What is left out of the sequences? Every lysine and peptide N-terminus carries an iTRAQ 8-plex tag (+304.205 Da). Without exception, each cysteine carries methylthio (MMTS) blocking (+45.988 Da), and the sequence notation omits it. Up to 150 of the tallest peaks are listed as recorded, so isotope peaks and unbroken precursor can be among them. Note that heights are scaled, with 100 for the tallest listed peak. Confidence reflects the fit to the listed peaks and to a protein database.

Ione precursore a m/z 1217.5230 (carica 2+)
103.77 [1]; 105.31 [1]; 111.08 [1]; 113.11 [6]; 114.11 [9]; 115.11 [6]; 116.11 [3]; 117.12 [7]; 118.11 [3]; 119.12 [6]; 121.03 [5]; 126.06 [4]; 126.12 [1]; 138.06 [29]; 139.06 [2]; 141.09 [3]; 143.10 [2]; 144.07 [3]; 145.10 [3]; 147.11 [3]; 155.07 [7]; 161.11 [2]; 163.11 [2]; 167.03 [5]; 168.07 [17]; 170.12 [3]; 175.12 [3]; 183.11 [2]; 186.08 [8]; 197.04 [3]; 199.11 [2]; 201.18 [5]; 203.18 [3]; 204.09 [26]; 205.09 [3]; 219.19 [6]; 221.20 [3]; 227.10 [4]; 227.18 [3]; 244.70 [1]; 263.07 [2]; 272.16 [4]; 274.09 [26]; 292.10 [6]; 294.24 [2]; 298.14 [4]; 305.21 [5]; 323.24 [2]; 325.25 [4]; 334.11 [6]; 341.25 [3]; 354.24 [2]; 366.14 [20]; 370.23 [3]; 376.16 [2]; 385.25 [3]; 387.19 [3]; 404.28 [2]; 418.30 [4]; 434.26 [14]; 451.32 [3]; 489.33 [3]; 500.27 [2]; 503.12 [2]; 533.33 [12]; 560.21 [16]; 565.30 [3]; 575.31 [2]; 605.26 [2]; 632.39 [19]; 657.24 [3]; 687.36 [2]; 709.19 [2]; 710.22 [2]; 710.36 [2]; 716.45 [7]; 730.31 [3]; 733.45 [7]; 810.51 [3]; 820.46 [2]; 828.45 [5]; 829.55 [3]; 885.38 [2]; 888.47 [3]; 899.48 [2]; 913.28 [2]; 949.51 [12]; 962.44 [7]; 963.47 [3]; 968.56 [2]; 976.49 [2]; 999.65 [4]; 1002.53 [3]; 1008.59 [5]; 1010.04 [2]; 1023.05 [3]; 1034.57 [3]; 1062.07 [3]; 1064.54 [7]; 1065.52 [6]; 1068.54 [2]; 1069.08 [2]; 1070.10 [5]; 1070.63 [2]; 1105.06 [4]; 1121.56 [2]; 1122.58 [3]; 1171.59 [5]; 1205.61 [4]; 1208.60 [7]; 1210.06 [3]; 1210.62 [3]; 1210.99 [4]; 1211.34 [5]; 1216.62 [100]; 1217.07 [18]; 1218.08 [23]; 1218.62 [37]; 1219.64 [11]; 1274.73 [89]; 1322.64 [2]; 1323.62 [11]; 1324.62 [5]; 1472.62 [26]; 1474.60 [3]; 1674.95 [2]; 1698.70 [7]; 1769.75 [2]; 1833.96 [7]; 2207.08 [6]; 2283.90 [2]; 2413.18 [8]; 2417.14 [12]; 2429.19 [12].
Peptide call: EVVTSEDGSDCPEAM[Oxidation]DLGTL
Estimated confidence: 0.98
Molecular formula: C91[13C]7H160N23[15N]O41S3; Theoretical neutral mass: 2433.0540 Da; Error: -9.3 ppm; Organism: Homo sapiens; Neutral mass: 2433.031 Da; Termini: one end was not made by the enzyme
Peak identities: 113.11 is tag reporter; 114.11 is tag reporter; 115.11 is tag reporter; 116.11 is tag reporter; 117.12 is tag reporter; 118.11 is tag reporter; 119.12 is tag reporter; 272.16 is y3-H2O+; 298.14 is int PEA; 305.21 is whole tag; 334.11 is int AM[Oxidation]D; 376.16 is int M[Oxidation]DL; 385.25 is y4-H2O+; 387.19 is int DLGT; 434.26 is b1+; 500.27 is y5-H2O+; 533.33 is b2+; 560.21 is int PEAM[Oxidation]D; 632.39 is b3+; 733.45 is b4+; 820.46 is b5+; 949.51 is b6+; 962.44 is y9+; 1064.54 is b7+; 1121.56 is b8+; 1208.60 is b9+; 1323.62 is b10+; 1472.62 is b11+; 1698.70 is b13+; 1769.75 is b14+

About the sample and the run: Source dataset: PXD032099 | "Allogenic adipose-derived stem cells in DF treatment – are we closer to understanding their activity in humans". The sample was taken from Homo sapiens. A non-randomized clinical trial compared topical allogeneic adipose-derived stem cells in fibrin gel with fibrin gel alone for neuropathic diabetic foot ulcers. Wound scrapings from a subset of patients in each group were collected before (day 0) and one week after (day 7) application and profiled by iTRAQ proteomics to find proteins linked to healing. The digest was prepared with trypsin. Acquisition instrument: Q Exactive. Fragment m/z values are singly charged equivalents where a charge could be assigned, and as recorded otherwise.